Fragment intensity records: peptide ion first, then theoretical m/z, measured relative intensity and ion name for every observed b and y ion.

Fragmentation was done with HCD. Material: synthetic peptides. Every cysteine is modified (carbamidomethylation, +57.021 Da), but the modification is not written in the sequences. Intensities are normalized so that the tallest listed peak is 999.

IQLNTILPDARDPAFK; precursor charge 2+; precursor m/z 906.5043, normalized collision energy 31
147.113 75 y1
242.150 709 b2
294.181 204 y2
355.234 193 b3
365.218 32 y3
462.271 687 y4
469.277 64 b4
508.762 11 y9 2+
565.304 11 y10 2+
570.325 183 b5
577.298 21 y5
621.846 11 y11 2+
672.370 32 y12 2+
683.409 129 b6
729.391 64 y13 2+
733.399 32 y6
785.933 193 y14 2+
796.493 43 b7
804.436 505 y7
849.962 64 y15 2+
919.463 54 y8
1016.516 999 y9
1129.600 559 y10
1242.684 226 y11
1343.732 150 y12
1350.738 354 b12
1457.775 172 y13
1518.828 21 b14
1570.859 129 y14
1665.896 21 b15

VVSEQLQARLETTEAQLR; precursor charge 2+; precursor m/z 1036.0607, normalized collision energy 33
175.119 999 y1
487.299 999 y4
818.437 666 y7
828.955 999 y14 2+
1060.563 666 y9
1253.685 333 b11
1584.823 333 b14

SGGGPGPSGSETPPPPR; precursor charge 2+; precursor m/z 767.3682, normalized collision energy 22
175.119 10 y1
259.104 40 b4
272.172 60 y2
356.156 40 b5
369.224 140 y3
413.178 130 b6
466.277 140 y4
510.231 20 b7
561.283 50 y11 2+
563.330 829 y5
597.263 90 b8
638.320 999 y13 2+
654.284 30 b9
664.378 130 y6
666.831 330 y14 2+
695.341 260 y15 2+
723.852 40 y16 2+
741.316 40 b10
793.420 60 y7
870.359 60 b11
880.452 60 y8
937.474 120 y9
971.406 370 b12
1024.506 30 y10
1068.459 50 b13
1121.559 170 y11
1165.512 60 b14
1178.580 40 y12
1262.565 30 b15
1275.633 30 y13

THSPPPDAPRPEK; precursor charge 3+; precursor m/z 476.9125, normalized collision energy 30
147.113 90 y1
212.103 10 b4 2+
239.114 999 b2
260.629 50 b5 2+
313.685 130 y5 2+
326.146 320 b3
349.203 400 y6 2+
366.669 30 b7 2+
373.208 40 y3
423.199 90 b4
455.243 180 y8 2+
503.769 979 y9 2+
520.251 100 b5
529.309 30 y4
552.296 769 y10 2+
595.812 260 y11 2+
626.362 360 y5
641.812 20 b12 2+
697.399 220 y6
732.331 80 b7
812.426 180 y7
909.479 440 y8
1006.532 460 y9

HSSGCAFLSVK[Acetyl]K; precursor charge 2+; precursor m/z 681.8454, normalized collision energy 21
147.113 330 y1
225.098 929 b2
317.218 470 y2
416.287 70 y3
503.319 310 y4
613.316 80 y11 2+
860.372 260 b8
947.404 80 b9
1046.472 290 b10
1051.560 110 y9
1138.593 999 y10
1216.578 400 b11
1225.625 559 y11

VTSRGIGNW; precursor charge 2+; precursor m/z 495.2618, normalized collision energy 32
201.123 180 b2
205.097 400 y1
319.140 60 y2
376.162 30 y3
444.257 80 b4
501.278 80 b5
614.362 230 b6
671.383 320 b7
702.368 40 y6
785.426 999 b8
789.400 639 y7
890.448 529 y8

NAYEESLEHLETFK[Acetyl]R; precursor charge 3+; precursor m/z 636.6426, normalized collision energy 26
175.119 20 y1
186.087 160 b2
349.151 110 b3
486.767 80 y7 2+
551.288 50 y8 2+
593.341 50 y4
607.830 40 y9 2+
651.346 180 y10 2+
715.867 350 y11 2+
722.383 100 y5
780.389 649 y12 2+
835.467 70 y6
861.920 999 y13 2+
897.439 110 y14 2+
972.526 80 y7
1101.569 50 y8

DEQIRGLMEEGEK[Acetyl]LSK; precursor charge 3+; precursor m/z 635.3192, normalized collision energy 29
147.113 400 y1
234.145 430 y2
245.077 450 b2
347.229 220 y3
350.175 70 b6 2+
352.203 50 y6 2+
373.135 100 b3
517.334 270 y4
642.321 60 b5
646.377 200 y5
699.342 200 b6
703.398 999 y6
709.869 320 y12 2+
766.411 460 y13 2+
812.426 719 b7
830.440 819 y14 2+
832.441 699 y7
943.467 659 b8
961.484 420 y8
1072.509 290 b9
1092.524 80 y9